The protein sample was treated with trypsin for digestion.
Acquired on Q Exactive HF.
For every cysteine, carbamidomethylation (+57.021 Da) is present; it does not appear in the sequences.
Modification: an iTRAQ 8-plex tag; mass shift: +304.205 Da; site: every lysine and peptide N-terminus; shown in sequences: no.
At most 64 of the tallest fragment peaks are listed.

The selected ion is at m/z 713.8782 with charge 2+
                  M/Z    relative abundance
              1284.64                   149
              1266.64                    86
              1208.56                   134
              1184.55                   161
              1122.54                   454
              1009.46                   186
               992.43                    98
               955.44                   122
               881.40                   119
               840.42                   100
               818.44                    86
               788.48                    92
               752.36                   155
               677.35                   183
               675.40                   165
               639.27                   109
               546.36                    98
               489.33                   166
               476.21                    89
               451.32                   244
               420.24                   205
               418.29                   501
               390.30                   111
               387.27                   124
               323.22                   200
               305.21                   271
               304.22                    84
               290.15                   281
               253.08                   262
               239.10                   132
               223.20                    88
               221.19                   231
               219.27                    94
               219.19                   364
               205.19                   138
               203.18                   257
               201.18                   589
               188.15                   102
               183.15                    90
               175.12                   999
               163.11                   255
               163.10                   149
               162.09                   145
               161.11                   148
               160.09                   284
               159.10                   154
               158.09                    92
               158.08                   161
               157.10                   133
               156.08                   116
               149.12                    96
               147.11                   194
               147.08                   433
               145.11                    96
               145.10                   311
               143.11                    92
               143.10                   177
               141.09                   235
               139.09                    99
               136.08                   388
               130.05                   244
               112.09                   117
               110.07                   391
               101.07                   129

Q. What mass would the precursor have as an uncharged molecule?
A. 1425.742 Da; that is (m/z − 1.00728) times 2.

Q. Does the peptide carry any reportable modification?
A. No, none.

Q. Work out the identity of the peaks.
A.
m/z 175.12: y1+
m/z 290.15: y2+
m/z 476.21: y4+
m/z 639.27: y5+
m/z 752.36: y6+
m/z 881.40: y7+
m/z 1009.46: y8+
m/z 418.29: b1+
m/z 546.36: b2+
m/z 675.40: b3+
m/z 788.48: b4+
m/z 158.09: y1-NH3+
m/z 992.43: y8-NH3+
m/z 390.30: a1+
m/z 101.07: immonium Q
m/z 112.09: immonium R-NH3
m/z 136.08: immonium Y

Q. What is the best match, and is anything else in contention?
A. LQEIYGEDR
Reliability: 99%

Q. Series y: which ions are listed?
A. y1, y2, y4, y5, y6, y7 and y8.

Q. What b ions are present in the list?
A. b1, b2, b3 and b4.

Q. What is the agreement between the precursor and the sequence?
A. Expected m/z 713.8776; deviation +0.8 ppm.